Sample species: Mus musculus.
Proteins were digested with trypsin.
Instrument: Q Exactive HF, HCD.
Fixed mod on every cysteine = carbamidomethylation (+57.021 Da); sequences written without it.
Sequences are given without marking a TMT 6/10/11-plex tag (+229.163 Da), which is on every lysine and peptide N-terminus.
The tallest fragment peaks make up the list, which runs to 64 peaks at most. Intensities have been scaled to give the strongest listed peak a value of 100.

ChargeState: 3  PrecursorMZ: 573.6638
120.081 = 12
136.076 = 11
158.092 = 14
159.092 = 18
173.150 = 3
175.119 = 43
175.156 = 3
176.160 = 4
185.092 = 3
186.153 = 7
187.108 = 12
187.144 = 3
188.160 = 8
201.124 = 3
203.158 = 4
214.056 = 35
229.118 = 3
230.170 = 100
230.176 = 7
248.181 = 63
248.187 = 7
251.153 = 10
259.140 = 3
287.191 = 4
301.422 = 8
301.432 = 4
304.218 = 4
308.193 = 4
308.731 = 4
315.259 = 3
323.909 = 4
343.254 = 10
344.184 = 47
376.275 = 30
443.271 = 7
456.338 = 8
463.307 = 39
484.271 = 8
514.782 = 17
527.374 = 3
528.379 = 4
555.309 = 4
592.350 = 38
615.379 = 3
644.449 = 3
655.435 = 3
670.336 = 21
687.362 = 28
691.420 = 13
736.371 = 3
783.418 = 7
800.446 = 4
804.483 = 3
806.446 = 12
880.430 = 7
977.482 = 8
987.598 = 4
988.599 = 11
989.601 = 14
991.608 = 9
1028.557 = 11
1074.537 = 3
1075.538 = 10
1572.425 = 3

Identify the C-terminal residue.
Lysine [K].

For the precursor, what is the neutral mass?
1717.970 Da = 3 × (m/z − 1.00728).

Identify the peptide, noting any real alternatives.
RDADLLDVESK (0.99)

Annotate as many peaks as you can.
376.275 -> y1, 463.307 -> y2, 592.350 -> y3, 691.420 -> y4, 806.446 -> y5, 251.153 -> b2 2+, 687.362 -> b4, 344.184 -> b4 2+, 800.446 -> b5, 1028.557 -> b7, 514.782 -> b7 2+, 484.271 -> b2-NH3, 555.309 -> b3-NH3, 670.336 -> b4-NH3, 783.418 -> b5-NH3, 230.170 -> tag ion

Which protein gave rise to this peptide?
Pleckstrin homology-like domain family B member 2 (Phldb2, Q8K1N2), residues 706 to 716.

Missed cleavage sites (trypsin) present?
1 skipped, after R1.

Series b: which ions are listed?
b2, b4, b5 and b7.

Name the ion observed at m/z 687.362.
The peak at m/z 687.362 is the ion b4, which here means the first 4 residues (RDAD), charge 1+.